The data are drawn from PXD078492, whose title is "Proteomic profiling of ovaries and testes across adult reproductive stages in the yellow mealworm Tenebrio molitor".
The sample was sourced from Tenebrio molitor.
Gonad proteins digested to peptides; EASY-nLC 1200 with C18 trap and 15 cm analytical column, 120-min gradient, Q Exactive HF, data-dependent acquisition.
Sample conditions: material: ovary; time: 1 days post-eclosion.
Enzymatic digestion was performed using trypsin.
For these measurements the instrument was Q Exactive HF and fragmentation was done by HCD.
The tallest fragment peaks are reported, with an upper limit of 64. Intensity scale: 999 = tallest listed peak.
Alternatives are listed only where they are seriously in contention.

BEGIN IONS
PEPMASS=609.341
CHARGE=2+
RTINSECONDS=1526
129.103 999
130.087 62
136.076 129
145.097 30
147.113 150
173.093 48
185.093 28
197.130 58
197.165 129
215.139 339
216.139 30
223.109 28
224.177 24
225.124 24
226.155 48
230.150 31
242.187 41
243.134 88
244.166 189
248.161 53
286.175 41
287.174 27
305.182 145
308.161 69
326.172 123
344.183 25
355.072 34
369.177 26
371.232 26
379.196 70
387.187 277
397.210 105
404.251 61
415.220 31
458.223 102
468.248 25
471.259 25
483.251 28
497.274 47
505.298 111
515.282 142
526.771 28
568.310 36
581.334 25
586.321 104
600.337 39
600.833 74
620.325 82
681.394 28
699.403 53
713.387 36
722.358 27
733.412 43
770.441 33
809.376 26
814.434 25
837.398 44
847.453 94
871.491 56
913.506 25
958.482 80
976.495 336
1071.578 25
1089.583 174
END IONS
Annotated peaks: 147.113 y1; 248.161 y2; 305.182 y3; 404.251 y4; 505.298 y5; 620.325 y6; 733.412 y7; 847.453 y8; 976.495 y9; 1089.583 y10; 242.187 b2; 371.232 b3; 713.387 b6; 814.434 b7; 913.506 b8; 1071.578 b10; 129.103 y1-18; 130.087 y1-17; 230.150 y2-18; 287.174 y3-18; 415.220 y8-18^2; 958.482 y9-18; 224.177 b2-18; 468.248 b4-17; 581.334 b5-17; 600.337 precursor-18^2; 600.833 precursor-17^2
Peptide call: KIENLDTVGTK, confident, 99%
Mods: none
Chemical formula: C52H92N14O19
Calculated monoisotopic mass: 1216.6663 Da
Explained intensity: 51%
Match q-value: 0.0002
Protein match: Transferrin-like domain-containing protein (GEV33_008718, A0A8J6LC27)
Protein positions: 608-618
Taxon: Tenebrio molitor
Neutral mass: 1216.667 Da